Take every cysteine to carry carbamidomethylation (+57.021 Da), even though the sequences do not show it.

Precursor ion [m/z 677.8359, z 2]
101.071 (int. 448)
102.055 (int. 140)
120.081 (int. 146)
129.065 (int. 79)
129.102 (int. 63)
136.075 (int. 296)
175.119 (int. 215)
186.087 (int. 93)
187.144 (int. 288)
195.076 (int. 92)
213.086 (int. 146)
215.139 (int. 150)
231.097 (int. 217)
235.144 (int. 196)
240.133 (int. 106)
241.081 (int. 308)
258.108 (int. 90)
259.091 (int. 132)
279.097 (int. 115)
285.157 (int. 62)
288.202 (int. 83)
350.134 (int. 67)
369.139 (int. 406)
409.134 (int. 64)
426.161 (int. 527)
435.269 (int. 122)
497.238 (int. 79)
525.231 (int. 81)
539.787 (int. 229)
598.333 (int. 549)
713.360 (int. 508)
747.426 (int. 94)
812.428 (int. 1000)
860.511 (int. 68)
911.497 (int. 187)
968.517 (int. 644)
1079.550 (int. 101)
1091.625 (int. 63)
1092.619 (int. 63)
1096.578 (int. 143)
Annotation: {"y1 +R": 175.119, "y2 +L": 288.202, "y3 +F": 435.269, "y4 +Y": 598.333, "y5 +D": 713.360, "y6 +V": 812.428, "y7 +V": 911.497, "y8 +G": 968.517, "y9 +Q": 1096.578, "b2 +EE": 259.091, "y9-NH3": 1079.550, "y9-H2O²⁺": 539.787, "b2-H2O": 241.081, "b3-H2O": 369.139, "b4-H2O": 426.161, "b5-H2O": 525.231, "a1": 102.055, "a2": 231.097, "internal QG": 186.087, "internal EQ": 258.108, "internal DY": 279.097, "internal QGV": 285.157, "Q immonium": 101.071, "F immonium": 120.081, "Y immonium": 136.075}
Rank 1: EEQGVVDYFLR (99%)
Mods: none
Monoisotopic mass: 1353.6565 Da
Mass error: +0.6 ppm
Bonds covered: 9 of 10
Measured neutral mass: 1353.657 Da
Order taken from the database: none

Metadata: Taxon: Homo sapiens. Experimental condition: strain: HCA2-hTert; material: primary fibroblasts; genotype: ATG5 knockout; treatment: heavy SILAC labeling (13C6 Arg, 13C6 Lys); time: 4 days of labeling; medium: SILAC MEM with 15% dialyzed FBS; setting: confluent quiescent culture; fraction: 3. Fragmented by HCD.